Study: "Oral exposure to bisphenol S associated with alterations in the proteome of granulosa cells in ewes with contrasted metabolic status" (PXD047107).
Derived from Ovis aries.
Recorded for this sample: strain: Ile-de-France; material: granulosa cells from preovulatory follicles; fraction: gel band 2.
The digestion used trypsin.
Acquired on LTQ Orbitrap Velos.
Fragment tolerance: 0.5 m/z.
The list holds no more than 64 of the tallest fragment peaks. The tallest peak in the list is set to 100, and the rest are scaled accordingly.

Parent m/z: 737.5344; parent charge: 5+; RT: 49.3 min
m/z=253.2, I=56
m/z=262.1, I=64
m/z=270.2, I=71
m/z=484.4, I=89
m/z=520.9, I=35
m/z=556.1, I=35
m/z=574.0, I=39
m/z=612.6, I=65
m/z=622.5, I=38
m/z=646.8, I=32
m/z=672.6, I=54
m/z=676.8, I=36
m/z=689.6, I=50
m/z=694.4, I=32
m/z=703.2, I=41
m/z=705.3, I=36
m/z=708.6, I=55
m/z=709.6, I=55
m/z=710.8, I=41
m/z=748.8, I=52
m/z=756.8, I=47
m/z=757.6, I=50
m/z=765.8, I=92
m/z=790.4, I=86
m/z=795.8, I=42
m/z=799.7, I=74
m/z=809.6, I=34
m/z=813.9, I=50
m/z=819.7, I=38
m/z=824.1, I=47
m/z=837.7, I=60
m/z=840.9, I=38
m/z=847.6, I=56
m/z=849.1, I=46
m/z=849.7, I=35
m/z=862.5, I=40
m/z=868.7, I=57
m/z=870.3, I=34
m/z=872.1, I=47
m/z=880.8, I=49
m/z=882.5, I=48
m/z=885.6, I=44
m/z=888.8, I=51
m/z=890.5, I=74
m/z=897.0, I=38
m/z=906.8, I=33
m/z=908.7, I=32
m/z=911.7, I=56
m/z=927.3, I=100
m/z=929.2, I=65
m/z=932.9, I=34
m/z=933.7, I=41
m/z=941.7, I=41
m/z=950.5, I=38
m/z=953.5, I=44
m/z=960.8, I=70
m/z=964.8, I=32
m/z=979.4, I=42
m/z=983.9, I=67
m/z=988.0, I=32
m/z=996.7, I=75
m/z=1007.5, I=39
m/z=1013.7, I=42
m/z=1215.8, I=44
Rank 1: LRVDKNSWQEGDTYAC[Carbamidomethyl]VVM[Oxidation]HEALHNHYTQK + a calcium ion in place of two protons (+37.947 Da) (site open) (prob. 90%)
Labelled peaks: 790.4 is y6 | 927.3 is y7 | 996.7 is y16++ | 270.2 is b2 | 484.4 is b4 | 612.6 is b5 | 882.5 is b15++